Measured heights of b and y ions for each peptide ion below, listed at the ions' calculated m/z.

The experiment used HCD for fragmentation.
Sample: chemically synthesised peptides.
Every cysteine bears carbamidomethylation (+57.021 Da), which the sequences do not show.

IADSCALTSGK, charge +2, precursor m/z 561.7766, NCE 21
147.113   1 y1
185.128   62 b2
204.134   4 y2
291.166   11 y3
300.155   17 b3
368.687   1 y7(2+)
387.187   7 b4
392.214   16 y4
412.203   1 y8(2+)
469.716   9 y9(2+)
505.235   7 y10(2+)
505.298   6 y5
547.218   5 b5
576.335   12 y6
618.255   6 b6
731.339   6 b7
736.366   14 y7
823.398   21 y8
832.387   3 b8
919.419   1 b9
938.425   100 y9
976.440   1 b10
1009.462   37 y10

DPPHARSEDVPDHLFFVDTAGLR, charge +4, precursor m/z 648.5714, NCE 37
175.119   26 y1
213.087   37 b2
288.203   3 y2
310.140   5 b3
345.224   13 y3
416.262   16 y4
445.709   20 b8(2+)
485.220   15 b13(3+)
503.223   12 b9(2+)
517.309   78 y5
522.915   3 b14(3+)
552.757   36 b10(2+)
601.283   83 b11(2+)
632.336   61 y6
638.346   5 y11(2+)
658.797   23 b12(2+)
727.326   8 b13(2+)
731.405   55 y7
744.386   5 y13(2+)
761.369   5 b7
761.382   5 y20(3+)
793.733   7 y21(3+)
793.920   3 y14(2+)
857.403   2 b15(2+)
878.473   84 y8
890.411   12 b8
1005.438   4 b9
1025.542   100 y9
1104.507   40 b10
1138.625   21 y10
1201.560   10 b11
1275.684   3 y11
1316.587   3 b12
1390.711   2 y12
1487.764   2 y13

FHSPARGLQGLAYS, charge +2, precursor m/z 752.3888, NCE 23
269.113   13 y2
285.135   55 b2
340.150   3 y3
372.167   24 b3
453.234   1 y4
469.219   1 b4
497.764   3 b9(2+)
510.256   2 y5
526.275   7 b10(2+)
582.817   34 b11(2+)
610.325   2 y12(2+)
618.336   100 b12(2+)
678.855   9 y13(2+)
696.358   2 b6
699.867   52 b13(2+)
866.463   5 b8
964.521   1 y9
994.522   9 b9
1051.543   3 b10
1132.611   33 y11
1164.627   10 b11
1219.643   45 y12
1235.664   16 b12

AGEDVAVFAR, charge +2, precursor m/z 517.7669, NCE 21
129.066   8 b2
175.119   5 y1
246.156   9 y2
258.108   17 b3
373.135   22 b4
393.224   40 y3
453.738   12 y8(2+)
472.204   40 b5
482.248   7 y9(2+)
492.293   36 y4
543.241   16 b6
563.330   100 y5
642.309   11 b7
662.398   18 y6
777.425   28 y7
789.378   3 b8
860.415   2 b9
906.468   4 y8
963.489   4 y9

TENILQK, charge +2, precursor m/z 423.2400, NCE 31
147.113   41 y1
231.098   54 b2
275.171   34 y2
345.140   17 b3
388.255   46 y3
458.225   7 b4
501.340   15 y4
615.382   100 y5
744.425   27 y6

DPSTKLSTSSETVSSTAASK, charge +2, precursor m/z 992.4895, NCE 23
477.267   1 y5
529.262   1 b5
642.346   3 b6
651.331   3 y7
729.378   1 b7
792.410   1 y16(2+)
886.450   5 y18(2+)
934.976   100 y19(2+)
1067.521   1 y11
1154.554   1 y12
1255.601   1 y13
1333.648   2 b13
1342.633   6 y14
1455.717   1 y15

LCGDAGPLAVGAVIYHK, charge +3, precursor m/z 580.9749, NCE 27
147.113   14 y1
274.122   39 b2
284.172   11 y2
365.716   4 y6(2+)
394.227   13 y7(2+)
443.761   25 y8(2+)
447.235   12 y3
479.279   6 y9(2+)
560.319   16 y4
574.229   26 b6
584.348   29 y11(2+)
612.859   21 y12(2+)
648.377   17 y13(2+)
659.388   14 y5
671.282   8 b7
705.891   9 y14(2+)
730.425   22 y6
734.401   100 y15(2+)
784.366   25 b8
787.446   97 y7
814.417   43 y16(2+)
855.403   28 b9
886.515   34 y8
957.552   29 y9
1167.688   5 y11

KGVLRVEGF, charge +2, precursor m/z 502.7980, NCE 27
166.086   9 y1
186.124   3 b2
223.108   7 y2
285.192   4 b3
327.227   1 b6(2+)
352.150   2 y3
391.748   17 b7(2+)
398.276   3 b4
410.240   1 y7(2+)
420.259   7 b8(2+)
451.219   1 y4
554.377   2 b5
607.320   8 y5
653.446   2 b6
720.404   18 y6
782.488   5 b7
819.472   16 y7
839.510   3 b8
876.494   100 y8